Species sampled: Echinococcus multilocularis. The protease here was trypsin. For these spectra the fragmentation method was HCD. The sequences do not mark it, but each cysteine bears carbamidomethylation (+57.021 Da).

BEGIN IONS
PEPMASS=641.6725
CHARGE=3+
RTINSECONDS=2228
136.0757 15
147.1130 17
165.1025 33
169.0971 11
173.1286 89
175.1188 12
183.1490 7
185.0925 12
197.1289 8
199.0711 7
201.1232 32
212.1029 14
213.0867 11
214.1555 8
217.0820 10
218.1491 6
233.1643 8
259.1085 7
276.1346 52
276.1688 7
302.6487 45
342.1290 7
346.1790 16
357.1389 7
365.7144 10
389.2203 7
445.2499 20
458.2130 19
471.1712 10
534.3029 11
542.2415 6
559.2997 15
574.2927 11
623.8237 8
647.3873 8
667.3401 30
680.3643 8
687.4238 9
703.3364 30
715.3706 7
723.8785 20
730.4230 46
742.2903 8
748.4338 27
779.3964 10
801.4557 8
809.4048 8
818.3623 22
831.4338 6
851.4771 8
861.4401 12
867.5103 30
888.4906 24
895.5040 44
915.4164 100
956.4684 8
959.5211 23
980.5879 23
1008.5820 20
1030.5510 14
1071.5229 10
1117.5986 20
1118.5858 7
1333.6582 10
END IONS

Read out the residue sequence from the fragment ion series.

In neutral form, the 3+ precursor at m/z 641.6725 has a mass of 1921.996 Da.

Series: y; read from: C-terminus; start: water plus a proton (19.018):
y1 175.1188: +156.1010 = R
y ion 346.1790: +171.0602 = maybe G + N; order not shown
y ion 445.2499: +99.0709 = V
y ion 574.2927: +129.0428 = E
y ion 703.3364: +129.0437 = E
y ion 818.3623: +115.0259 = D
y ion 915.4164: +97.0541 = P
Step from the final y ion to the whole peptide (MH+): 1007.59 = a gap, left open

b series (read from the N-terminus; start 1.007, a proton):
b ion 534.3029: +533.2956 = a gap, left open
b ion 647.3873: +113.0844 = L/I
b ion 748.4338: +101.0465 = T
b ion 895.5040: +147.0702 = F
b ion 1008.5820: +113.0780 = L/I

That gives <533.2956>LTFLPDEEV<171.0602>R; these steps do not settle the rest. L is written for L/I.

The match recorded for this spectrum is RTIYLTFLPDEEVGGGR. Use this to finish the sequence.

- RTIY: calculated 533.296, observed 533.2956
- GGG: calculated 171.064, observed 171.0602
The peptide's calculated mass is 1921.990 Da.

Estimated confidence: confident
Ions assigned: y9 915.4164 | b6-H2O 730.4230 | b7 895.5040 | a7 867.5103 | y7 703.3364 | b6 748.4338 | a8 980.5879 | y8 818.3623 | b8 1008.5820 | y5 445.2499 | y9(2+) 458.2130 | y4 346.1790 | immonium Y 136.0757 | y1 175.1188 | y6 574.2927 | b4 534.3029 | internal PDEE 471.1712 | b6-H2O(2+) 365.7144 | b14-NH3(2+) 809.4048 | b5 647.3873 | internal PDE 342.1290
Further peaks fit a co-eluting peptide: SIFQLSESAASAIRDQAK/3 at m/z 641.34, with y1 147.1130 | b2 201.1232 | y2 218.1491 | y7 801.4557 | y8 888.4906 | y9 959.5211 | y11 1117.5986